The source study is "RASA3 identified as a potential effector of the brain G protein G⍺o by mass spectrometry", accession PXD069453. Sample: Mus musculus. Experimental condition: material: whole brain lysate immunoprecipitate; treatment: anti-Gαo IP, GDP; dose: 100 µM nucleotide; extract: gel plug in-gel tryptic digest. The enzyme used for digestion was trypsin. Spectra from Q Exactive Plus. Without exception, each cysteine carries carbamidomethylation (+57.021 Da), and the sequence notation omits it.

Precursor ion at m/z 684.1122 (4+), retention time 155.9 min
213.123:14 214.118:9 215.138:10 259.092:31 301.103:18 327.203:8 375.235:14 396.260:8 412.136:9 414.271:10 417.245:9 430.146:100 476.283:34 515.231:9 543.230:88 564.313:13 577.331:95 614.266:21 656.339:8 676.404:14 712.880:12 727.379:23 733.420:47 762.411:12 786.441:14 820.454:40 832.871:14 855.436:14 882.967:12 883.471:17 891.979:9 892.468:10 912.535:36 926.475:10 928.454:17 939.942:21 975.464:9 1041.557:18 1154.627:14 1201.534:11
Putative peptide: KLATPTYGDLNHLVSATMSGVTTSLR
Match confidence: 0.90
PTMs: none
Molecular formula: C118H197N33O39S
Calculated mass: 2732.4167 Da
Bonds covered: 11 of 25
From protein: Tubulin beta-3 chain (Tubb3, Q9ERD7)
Residues: 216-241
Protein's organism: Mus musculus
Specificity: one end was not made by the enzyme
Order taken from the database: K1-T4, P5-H12, S15-T17, S24-R26
Ion assignments: y5 at 577.331, y7 at 733.420, y8 at 820.454, y4 at 476.283, b17-H2O^2 M+1 at 883.471, y3 at 375.235, y6 at 676.404, b13^2 at 712.880, b17-H2O^2 at 882.967, b14^2 at 762.411, b4 at 414.271, b17^2 at 891.979, b12^2 at 656.339, b4-H2O at 396.260